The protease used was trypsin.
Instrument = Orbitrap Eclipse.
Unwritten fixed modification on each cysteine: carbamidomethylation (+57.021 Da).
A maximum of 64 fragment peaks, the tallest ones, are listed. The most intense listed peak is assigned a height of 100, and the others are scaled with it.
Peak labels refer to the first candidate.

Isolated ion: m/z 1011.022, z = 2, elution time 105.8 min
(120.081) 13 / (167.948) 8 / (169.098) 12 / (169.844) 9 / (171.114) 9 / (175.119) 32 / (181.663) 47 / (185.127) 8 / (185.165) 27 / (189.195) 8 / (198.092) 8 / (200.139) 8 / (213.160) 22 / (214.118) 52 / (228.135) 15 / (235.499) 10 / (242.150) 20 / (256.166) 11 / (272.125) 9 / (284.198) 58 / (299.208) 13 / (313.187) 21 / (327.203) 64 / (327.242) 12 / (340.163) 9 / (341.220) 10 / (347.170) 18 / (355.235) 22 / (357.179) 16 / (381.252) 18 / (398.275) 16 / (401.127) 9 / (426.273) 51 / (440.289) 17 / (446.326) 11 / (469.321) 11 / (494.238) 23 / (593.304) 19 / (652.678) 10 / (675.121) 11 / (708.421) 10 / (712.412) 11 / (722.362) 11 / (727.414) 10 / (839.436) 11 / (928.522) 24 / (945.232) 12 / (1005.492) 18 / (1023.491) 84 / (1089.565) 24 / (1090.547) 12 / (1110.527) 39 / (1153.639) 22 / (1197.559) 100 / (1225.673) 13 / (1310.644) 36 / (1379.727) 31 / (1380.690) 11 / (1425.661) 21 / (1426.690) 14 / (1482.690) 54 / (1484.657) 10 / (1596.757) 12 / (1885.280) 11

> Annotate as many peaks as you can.
175.119: y(1)+ +R, 347.170: y(3)+ +GD, 494.238: y(4)+ +F, 593.304: y(5)+ +V, 1023.491: y(9)+, 1110.527: y(10)+ +S, 1197.559: y(11)+ +S, 1310.644: y(12)+ +I, 1425.661: y(13)+ +D, 1482.690: y(14)+ +G, 213.160: b(2)+ +LV, 284.198: b(3)+ +A, 355.235: b(4)+ +A, 426.273: b(5)+ +A, 1005.492: y(9)-H2O+, 185.165: a(2)+, 327.242: a(4)+, 398.275: a(5)+, 171.114: VA internal, 242.150: VAA internal, 256.166: AAL internal, 272.125: SSP internal, 313.187: VAAA internal, 357.179: ALGD internal, 120.081: F immonium

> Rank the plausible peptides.
LVAAALGDISSPGFEVFGDR (very strong)
Probably co-isolated: VNLLNWDPNGAAAGLFPEPQPSKDVVQR, 3+, precursor 1011.53. Ions: 214.118: b(2)+, 327.203: b(3)+, 440.289: b(4)+, 928.522: y(8)+, 1153.639: y(10)+, 1379.727: y(12)+